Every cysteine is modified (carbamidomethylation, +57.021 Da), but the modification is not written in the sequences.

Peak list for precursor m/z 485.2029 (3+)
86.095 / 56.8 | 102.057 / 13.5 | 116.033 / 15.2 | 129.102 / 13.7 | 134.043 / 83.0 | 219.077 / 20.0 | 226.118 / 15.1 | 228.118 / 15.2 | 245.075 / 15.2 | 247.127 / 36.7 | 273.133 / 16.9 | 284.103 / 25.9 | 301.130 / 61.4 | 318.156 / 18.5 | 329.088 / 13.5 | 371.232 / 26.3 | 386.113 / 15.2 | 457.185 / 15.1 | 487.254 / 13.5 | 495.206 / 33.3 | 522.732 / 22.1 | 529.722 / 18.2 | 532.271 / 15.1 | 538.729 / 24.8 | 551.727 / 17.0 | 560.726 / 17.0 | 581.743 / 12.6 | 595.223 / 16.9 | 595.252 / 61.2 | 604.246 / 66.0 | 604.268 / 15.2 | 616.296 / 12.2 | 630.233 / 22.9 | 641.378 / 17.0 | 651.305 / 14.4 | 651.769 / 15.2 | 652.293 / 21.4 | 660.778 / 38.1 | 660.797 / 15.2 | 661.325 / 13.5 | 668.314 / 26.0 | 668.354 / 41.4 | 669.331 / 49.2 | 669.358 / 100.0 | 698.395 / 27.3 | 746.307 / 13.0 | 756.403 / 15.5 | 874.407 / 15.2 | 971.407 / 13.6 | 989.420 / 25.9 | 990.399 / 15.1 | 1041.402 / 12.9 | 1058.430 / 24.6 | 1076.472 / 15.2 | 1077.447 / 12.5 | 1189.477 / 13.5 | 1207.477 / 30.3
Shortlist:
1) DKKDEEEDMSLD (0.99)
Mods: none
Formula: C57H92N14O28S
Monoisotopic mass: 1452.5926 Da
Share of listed intensity explained: 35%
Bonds covered: 6 of 11
Organism: Homo sapiens
Measured neutral mass: 1452.587 Da
Identified fragments: 134.04 y1, 604.25 b10^2, 86.10 imm L/I, 660.78 b11^2, 247.13 y2, 495.21 b8^2, 1207.48 b10, 989.42 b8, 551.73 b9-H2O^2, 560.73 b9^2, 116.03 y1-H2O, 651.77 b11-H2O^2, 226.12 b2-H2O, 971.41 b8-H2O, 487.25 b4, 1189.48 b10-H2O, 616.30 b5

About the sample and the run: Sample species: Homo sapiens. Shotgun proteome profiling of a human induced pluripotent stem cell line using a long monolithic silica C18 column without prefractionation. Replicate injections were measured to build a protein database; no experimental comparison is designed. The proteins underwent trypsin digestion. Spectrometer: TripleTOF 5600.